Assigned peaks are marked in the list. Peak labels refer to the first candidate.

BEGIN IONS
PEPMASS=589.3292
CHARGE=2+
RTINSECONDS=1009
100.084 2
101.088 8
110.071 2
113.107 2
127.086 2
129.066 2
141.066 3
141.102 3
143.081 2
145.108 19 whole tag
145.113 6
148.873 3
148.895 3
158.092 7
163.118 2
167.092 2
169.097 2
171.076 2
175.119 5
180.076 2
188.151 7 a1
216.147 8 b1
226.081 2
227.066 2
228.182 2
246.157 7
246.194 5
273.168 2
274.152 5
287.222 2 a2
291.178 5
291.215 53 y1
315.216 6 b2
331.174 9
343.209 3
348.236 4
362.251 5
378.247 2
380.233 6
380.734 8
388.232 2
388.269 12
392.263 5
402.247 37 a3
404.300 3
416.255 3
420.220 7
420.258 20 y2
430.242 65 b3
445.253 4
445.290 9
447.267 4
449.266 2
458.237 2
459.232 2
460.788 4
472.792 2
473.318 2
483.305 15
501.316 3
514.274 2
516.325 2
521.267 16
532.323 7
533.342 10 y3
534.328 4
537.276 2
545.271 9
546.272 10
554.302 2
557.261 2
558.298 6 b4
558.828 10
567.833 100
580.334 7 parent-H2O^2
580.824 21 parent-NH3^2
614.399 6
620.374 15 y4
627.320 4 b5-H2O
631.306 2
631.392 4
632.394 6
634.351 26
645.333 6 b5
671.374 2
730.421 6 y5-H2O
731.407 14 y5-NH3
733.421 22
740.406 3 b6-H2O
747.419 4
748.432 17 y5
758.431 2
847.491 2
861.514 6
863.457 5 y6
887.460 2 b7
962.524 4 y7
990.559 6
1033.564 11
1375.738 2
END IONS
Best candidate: [+144.1021]-AVDQSIEK[+144.1021]
Confidence: probable
Precursor mass error: -13.2 ppm | Intensity explained: 41% | Cleavages seen: 7 of 7 | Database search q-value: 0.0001 | Source protein: Lysosome membrane protein 2 (SCARB2, Q14108) | Position in protein: 32-39 | Species: Homo sapiens | Observed mass: 1176.644 Da | Order taken from the database: none

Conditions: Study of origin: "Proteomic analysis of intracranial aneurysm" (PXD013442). The sample was sourced from Homo sapiens. Sample details: material: brain vessel tissue; groups in itraq mix: control and three intracranial aneurysm subgroups (pooled). enzyme=trypsin. Spectra from LTQ Orbitrap, fragmentation method HCD.